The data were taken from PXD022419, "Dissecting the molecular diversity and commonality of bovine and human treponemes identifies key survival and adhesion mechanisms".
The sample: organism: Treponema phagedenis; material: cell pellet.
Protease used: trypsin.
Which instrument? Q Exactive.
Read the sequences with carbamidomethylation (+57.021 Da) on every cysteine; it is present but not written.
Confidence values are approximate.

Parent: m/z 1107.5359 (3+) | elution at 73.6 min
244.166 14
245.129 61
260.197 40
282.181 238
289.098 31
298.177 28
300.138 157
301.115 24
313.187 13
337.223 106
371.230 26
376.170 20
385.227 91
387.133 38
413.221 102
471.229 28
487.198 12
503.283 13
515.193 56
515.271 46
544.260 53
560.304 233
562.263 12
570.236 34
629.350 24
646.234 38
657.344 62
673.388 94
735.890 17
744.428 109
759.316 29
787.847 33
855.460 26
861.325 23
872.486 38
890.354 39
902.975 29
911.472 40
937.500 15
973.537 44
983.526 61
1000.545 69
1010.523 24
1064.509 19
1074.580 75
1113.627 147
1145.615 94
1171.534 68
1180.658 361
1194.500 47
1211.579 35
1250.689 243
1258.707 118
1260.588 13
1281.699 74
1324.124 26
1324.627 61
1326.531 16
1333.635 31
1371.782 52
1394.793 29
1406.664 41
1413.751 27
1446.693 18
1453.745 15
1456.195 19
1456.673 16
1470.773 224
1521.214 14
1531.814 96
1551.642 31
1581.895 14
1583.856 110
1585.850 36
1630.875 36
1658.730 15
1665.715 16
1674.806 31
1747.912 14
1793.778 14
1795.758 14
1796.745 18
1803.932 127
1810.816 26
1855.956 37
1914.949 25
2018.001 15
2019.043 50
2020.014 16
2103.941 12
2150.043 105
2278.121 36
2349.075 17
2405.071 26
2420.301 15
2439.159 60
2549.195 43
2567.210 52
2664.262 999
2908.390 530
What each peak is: 260.197 = y2 +LK, 503.283 = y4 +NE, 560.304 = y5 +G, 673.388 = y6 +I, 744.428 = y7 +A, 872.486 = y8 +Q, 1000.545 = y9 +Q, 1113.627 = y10 +L, 1250.689 = y11 +H, 1413.751 = y12 +Y, 1470.773 = y13 +G, 735.890 = y13(2+), 1583.856 = y14 +I, 1803.932 = y16 +GY, 2019.043 = y18 +SQ, 2278.121 = y21 +GAM, 2567.210 = y23 +EC, 2664.262 = y24 +P, 2908.390 = y26 +PF, 282.181 = b3 +IPA, 413.221 = b4 +M, 657.344 = b6 +PF, 1171.534 = b11, 371.230 = y3-H2O, 855.460 = y8-NH3, 983.526 = y9-NH3, 1453.745 = y13-NH3, 2549.195 = y23-H2O, 1324.124 = y24-NH3(2+), 385.227 = a4, 629.350 = a6, 245.129 = PF internal, 289.098 = CGA internal, 300.138 = PAM internal, 301.115 = GNE internal, 313.187 = QAI internal, 376.170 = MPF internal, 387.133 = PEC internal, 515.193 = PECGA internal, 544.260 = PAMPF internal, 646.234 = PECGAM internal, 1324.627 = y24-NH3(2+) M+1
Assignment: IPAMPFPECGAMSQGYIGYHLQQAIGNELK
Certainty: almost certain
Modifications: only the fixed ones
Molecular formula: C148H226N38O43S3
Intensity explained: 66%
Backbone bonds with an ion: 20 of 29
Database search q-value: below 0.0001
Protein match: Carbamate kinase (yqeA, A0A0B7GV03)